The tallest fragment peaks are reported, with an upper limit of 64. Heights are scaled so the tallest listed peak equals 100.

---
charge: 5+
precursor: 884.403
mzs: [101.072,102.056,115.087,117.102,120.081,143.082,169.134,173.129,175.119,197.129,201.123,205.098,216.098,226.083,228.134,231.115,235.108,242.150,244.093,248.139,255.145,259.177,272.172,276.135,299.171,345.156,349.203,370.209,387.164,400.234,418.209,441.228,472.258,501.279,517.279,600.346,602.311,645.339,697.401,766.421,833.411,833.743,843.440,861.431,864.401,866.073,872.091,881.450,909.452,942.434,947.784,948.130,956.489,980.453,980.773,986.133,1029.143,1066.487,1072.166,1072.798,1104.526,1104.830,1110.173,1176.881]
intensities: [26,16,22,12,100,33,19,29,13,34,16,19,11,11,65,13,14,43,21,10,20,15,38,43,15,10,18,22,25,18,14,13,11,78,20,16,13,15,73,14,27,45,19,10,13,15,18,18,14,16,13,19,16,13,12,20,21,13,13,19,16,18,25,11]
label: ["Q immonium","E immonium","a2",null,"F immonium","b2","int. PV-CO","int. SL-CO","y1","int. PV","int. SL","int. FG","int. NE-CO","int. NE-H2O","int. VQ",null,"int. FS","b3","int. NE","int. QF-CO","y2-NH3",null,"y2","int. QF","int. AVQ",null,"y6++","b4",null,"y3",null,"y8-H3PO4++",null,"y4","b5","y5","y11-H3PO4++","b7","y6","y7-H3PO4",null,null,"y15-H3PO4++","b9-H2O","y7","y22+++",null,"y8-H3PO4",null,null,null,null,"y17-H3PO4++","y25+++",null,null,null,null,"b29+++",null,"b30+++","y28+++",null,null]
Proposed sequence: AAVQFGAFSLNEEDDIDGDREEPETRPQPPQDS[+79.9663]PVTQPR
Confidence in the match: 0.99
Molecular formula: C184H282N53O72P; Matched intensity: 74%; Cleavages seen: 17 of 38; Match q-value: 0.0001; Organism: Neurospora crassa; Residues whose order the peaks leave open: G6-A7, F8-N11, E12-D14, D15-D17, G18-P29, Q31-D32

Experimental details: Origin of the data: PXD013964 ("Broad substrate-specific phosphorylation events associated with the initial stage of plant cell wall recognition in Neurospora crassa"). Source species: Neurospora crassa. Conditions of this sample: strain: FGSC 2489; genotype: wild type; medium: Vogel's salts, pre-grown on 2% sucrose; treatment: glucomannodextrins; dose: 2 mM; time: 2 minute; extract: IMAC phosphopeptide enrichment. Digestion was done with trypsin. The instrument used was Q Exactive.